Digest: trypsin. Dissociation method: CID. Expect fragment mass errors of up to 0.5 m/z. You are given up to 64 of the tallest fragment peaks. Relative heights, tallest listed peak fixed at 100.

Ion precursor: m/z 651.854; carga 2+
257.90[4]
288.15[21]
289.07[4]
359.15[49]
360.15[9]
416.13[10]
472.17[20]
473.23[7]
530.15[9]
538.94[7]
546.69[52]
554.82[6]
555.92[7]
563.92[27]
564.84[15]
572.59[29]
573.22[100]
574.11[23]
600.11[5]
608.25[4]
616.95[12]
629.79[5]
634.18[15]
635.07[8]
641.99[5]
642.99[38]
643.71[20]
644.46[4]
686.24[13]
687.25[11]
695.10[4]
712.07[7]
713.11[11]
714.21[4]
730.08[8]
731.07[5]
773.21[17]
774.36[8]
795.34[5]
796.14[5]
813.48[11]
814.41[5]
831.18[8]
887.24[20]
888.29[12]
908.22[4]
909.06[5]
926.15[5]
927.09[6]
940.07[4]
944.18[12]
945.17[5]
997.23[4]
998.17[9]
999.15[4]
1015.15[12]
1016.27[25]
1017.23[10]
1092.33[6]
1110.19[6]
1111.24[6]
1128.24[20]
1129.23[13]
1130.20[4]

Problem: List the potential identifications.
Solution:
1) SAQENSITLAIR, probability 0.99

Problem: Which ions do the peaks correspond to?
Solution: y2+ 288.15 | y3+ 359.15 | y3+ isotope 360.15 | b4+ 416.13 | y4+ 472.17 | y4+ isotope 473.23 | b5+ 530.15 | y10++ 572.59 | y5+ 573.22 | y5+ isotope 574.11 | b6-NH3+ 600.11 | y11++ 608.25 | b6+ 616.95 | precursor-H2O++ 642.99 | y6+ 686.24 | b7-H2O+ 712.07 | b7-NH3+ 713.11 | b7-NH3+ isotope 714.21 | b7+ 730.08 | b7+ isotope 731.07 | y7+ 773.21 | y7+ isotope 774.36 | b8+ 831.18 | y8+ 887.24 | y8+ isotope 888.29 | b9-H2O+ 926.15 | b9-NH3+ 927.09 | b9+ 944.18 | b9+ isotope 945.17 | b10-H2O+ 997.23 | b10-NH3+ or y9-H2O+ 998.17 | b10+ 1015.15 | y9+ 1016.27 | y9+ isotope 1017.23 | b11-H2O+ 1110.19 | b11-NH3+ 1111.24 | b11+ 1128.24 | b11+ isotope 1129.23

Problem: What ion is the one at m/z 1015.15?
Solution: The signal at m/z 1015.15 corresponds to b10+, namely the first 10 residues (SAQENSITLA), charge 1+.

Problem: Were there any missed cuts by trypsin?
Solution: None.

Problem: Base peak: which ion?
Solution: The ion y5+ accounts for m/z 573.22: the last 5 residues (TLAIR), charge 1+.